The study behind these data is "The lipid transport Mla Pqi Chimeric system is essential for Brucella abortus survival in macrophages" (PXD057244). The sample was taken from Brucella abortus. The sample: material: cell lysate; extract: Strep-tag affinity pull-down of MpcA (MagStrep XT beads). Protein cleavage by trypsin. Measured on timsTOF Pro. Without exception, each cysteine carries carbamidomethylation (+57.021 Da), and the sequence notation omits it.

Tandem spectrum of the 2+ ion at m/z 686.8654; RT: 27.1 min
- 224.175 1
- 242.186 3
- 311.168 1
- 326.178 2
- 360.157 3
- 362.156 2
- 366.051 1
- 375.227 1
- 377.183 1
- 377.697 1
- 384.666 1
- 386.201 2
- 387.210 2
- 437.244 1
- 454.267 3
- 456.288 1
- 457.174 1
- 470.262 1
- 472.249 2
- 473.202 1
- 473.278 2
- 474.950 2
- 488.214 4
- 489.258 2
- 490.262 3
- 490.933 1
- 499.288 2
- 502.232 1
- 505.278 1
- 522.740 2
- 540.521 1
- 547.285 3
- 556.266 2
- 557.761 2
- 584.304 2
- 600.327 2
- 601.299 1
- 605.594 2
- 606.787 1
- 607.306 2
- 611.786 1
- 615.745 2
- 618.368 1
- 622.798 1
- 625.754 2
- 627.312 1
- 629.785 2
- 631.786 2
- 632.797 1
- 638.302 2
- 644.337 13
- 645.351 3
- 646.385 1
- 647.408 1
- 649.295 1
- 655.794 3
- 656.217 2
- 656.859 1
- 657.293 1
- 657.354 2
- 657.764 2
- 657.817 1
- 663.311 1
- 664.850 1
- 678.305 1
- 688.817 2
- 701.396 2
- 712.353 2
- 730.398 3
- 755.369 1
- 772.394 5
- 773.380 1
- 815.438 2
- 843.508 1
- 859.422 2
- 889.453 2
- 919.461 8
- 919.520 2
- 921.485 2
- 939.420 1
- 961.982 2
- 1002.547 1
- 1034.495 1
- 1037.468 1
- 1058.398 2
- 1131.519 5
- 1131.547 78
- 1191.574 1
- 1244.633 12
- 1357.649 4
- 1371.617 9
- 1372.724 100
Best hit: KLPDFQPGDTVR, firm
Elemental formula: C61H97N17O19 | Calculated monoisotopic mass: 1371.7147 Da | Error: +1.2 ppm | Cleavages seen: 8 of 11 | Source protein: Large ribosomal subunit protein bL19 (rplS, Q57AY9)
Peak annotations:
224.175 b2-H2O
242.186 b2
360.157 PDF internal
377.697 y7-H2O^2+
437.244 b4-NH3
454.267 b4
472.249 y4-H2O
488.214 PDFQ internal
490.262 y4
547.285 y5
557.761 y10-NH3^2+
584.304 b5-NH3
627.312 y6-NH3
644.337 y6
755.369 y7-NH3
772.394 y7
919.461 y8
1034.495 y9
1131.547 y10
1244.633 y11
1372.724 precursor